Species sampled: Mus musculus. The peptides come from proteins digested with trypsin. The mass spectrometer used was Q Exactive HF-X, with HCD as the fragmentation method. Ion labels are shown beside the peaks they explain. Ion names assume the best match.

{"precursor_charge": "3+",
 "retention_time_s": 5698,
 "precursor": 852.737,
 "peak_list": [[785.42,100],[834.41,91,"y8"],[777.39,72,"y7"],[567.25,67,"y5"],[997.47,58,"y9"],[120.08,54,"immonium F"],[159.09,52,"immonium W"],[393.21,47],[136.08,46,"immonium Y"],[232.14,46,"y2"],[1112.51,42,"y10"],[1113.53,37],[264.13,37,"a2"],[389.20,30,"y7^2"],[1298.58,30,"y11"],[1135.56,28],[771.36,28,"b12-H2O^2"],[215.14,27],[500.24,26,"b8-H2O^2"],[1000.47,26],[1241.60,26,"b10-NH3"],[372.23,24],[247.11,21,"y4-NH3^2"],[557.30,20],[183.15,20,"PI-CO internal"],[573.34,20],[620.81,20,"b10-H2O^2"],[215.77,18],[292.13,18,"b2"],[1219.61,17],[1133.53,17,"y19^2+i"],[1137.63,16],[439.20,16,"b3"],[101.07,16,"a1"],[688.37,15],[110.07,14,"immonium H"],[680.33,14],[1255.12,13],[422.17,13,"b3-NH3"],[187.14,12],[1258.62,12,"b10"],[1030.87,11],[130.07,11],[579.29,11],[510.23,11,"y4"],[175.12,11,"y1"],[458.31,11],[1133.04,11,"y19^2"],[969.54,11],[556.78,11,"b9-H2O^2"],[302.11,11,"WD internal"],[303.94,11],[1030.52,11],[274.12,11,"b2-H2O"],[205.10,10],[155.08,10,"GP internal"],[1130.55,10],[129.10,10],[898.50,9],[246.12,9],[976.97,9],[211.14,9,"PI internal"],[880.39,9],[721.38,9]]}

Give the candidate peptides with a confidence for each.
QYFIQAHEIQWDYGPIGYDGR
Assignment confidence: very strong
Likely also present: FGLGPEPPRQPPFPGLSHGDADPAALPDDVALR, charge 4, m/z 852.44; its peaks: b2 = 205.10, y4 = 458.31, y5 = 573.34, y6 = 688.37, y7 = 785.42, y8 = 898.50, y9 = 969.54, y11 = 1137.63